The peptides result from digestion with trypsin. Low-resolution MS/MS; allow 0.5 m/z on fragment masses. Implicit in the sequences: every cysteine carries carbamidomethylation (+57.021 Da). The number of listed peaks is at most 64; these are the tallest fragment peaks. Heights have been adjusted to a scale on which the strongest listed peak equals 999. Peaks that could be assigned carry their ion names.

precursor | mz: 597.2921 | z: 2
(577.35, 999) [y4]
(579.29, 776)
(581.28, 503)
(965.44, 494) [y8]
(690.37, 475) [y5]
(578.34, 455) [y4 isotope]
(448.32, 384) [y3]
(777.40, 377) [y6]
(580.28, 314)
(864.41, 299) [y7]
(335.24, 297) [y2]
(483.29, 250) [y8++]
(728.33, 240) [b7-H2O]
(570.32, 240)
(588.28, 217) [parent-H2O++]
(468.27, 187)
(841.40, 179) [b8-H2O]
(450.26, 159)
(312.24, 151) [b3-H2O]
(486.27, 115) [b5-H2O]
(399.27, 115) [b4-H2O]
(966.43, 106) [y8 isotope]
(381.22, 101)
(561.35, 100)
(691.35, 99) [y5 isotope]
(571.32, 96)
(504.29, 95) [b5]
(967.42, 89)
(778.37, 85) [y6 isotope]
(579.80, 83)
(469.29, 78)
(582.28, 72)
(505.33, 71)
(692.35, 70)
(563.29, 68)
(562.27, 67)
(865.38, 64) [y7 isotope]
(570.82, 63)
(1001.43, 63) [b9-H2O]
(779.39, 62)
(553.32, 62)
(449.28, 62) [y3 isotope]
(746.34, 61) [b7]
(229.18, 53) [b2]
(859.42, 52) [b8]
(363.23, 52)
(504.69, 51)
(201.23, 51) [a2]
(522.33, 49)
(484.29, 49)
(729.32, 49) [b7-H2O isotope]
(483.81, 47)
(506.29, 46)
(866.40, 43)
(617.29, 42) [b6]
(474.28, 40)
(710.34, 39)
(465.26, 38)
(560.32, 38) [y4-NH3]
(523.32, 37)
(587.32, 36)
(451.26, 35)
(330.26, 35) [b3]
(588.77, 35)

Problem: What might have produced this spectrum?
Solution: EVTSSIELCR - 99%